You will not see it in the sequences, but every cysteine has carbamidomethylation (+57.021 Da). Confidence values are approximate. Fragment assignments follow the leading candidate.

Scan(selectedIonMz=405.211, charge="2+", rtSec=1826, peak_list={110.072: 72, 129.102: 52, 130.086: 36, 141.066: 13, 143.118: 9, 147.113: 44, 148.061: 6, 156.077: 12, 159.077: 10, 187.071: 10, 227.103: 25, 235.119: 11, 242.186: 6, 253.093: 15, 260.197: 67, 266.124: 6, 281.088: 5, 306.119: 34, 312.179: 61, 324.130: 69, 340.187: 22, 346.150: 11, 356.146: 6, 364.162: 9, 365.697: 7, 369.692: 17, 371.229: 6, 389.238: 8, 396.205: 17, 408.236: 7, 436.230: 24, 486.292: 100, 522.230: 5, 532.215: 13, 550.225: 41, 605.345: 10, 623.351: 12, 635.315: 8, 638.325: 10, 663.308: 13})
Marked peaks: y4 = 486.292, immonium H = 110.072, b3 = 324.130, y2 = 260.197, y5++ = 312.179, y1-H2O = 129.102, y1 = 147.113, b5 = 550.225, y1-NH3 = 130.086, b3-H2O = 306.119, internal-PE = 227.103, internal-PEL = 340.187, y6++ = 369.692, prec-H2O++ = 396.205, internal-DH = 253.093, b5-H2O = 532.215, b6 = 663.308, y5 = 623.351, internal-HP = 235.119, internal-HPE-H2O = 346.150, b2 = 187.071, y5-H2O = 605.345, a2 = 159.077, internal-HPE = 364.162, a6 = 635.315, y3 = 389.238, y2-H2O = 242.186, y3-H2O = 371.229, a5 = 522.230
Matches:
1. ADHPELK [high, 99%]
Modified residues: none
Elemental formula: C35H56N10O12
Theoretical neutral mass: 808.4079 Da
Share of listed intensity explained: 88%
Bonds covered: 6 of 6
From protein: 6-phosphogluconate dehydrogenase, decarboxylating (BSQ49_07235, A0A3Q8CDJ1)
Protein positions: 44-50
Organism: Liquorilactobacillus hordei
Neutral mass: 808.407 Da
Order not fixed by the main ion series: none

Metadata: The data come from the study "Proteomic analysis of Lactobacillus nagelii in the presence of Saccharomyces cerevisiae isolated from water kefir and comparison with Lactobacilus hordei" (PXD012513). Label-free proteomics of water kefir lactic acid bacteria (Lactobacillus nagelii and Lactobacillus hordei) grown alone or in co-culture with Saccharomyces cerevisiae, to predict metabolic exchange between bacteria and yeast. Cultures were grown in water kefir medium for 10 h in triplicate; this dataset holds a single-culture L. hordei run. Cultures TCA-precipitated, acetone washed, urea lysis with glass-bead disruption, DTT reduction, chloroacetamide alkylation, trypsin digestion, C18 desalting; nanoLC C18 120 min gradient on Q Exactive HF, data-dependent HCD, label-free. Sample conditions: organism: Liquorilactobacillus hordei; strain: TMW 1.1822; material: whole culture cells; treatment: none (single culture); time: 10 hour; medium: water kefir medium. Cleavage enzyme: trypsin. These are HCD spectra acquired on Q Exactive HF.